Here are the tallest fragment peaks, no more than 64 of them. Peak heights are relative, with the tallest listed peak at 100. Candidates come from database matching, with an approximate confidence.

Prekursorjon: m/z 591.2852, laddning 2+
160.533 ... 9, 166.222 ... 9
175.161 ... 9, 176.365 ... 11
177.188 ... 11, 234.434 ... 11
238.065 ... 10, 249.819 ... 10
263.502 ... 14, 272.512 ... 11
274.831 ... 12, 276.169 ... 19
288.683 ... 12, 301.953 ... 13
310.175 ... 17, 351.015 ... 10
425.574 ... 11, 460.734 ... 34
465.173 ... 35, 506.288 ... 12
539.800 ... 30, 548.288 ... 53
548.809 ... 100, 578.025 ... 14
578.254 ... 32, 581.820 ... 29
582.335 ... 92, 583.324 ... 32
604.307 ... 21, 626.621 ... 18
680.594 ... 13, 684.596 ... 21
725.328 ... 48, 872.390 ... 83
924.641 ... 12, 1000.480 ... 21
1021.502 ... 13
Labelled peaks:
| m/z | ion |
|---|---|
| 310.18 | y2 |
| 604.31 | y4 |
| 465.17 | b4 |
| 578.25 | b5 |
| 725.33 | b6 |
| 872.39 | b7 |
| 1000.48 | b8 |
Hits:
* (pyro)-QTDHLFFKY (0.99)
Mods: cyclisation to pyroglutamate on the N-terminus
Chemical formula: C58H76N12O15
Theoretical neutral mass: 1180.5553 Da
Error: +0.5 ppm
Intensity explained: 28%
Cleavages seen: 5 of 8
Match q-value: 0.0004
Protein match: Disintegrin and metalloproteinase domain-containing protein 10 (ADAM10, O14672)
Protein's organism: Homo sapiens

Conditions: Species sampled: Homo sapiens. Cell lysis, HLA class I capture with W6/32 or HLA-DR capture with L243 on Protein A Sepharose, acetic acid elution, MWCO filtration, C18 StageTip desalting; nanoLC-MS/MS on in-house C18 columns, Orbitrap Elite (patients) or Fusion Lumos (cell lines). Recorded for this sample: material: peripheral blood mononuclear cells; clinical group: acute myeloid leukemia; extract: HLA-bound peptides (immunoprecipitation). Data were acquired on peptides that had not been treated with a protease. Fragmentation | CID.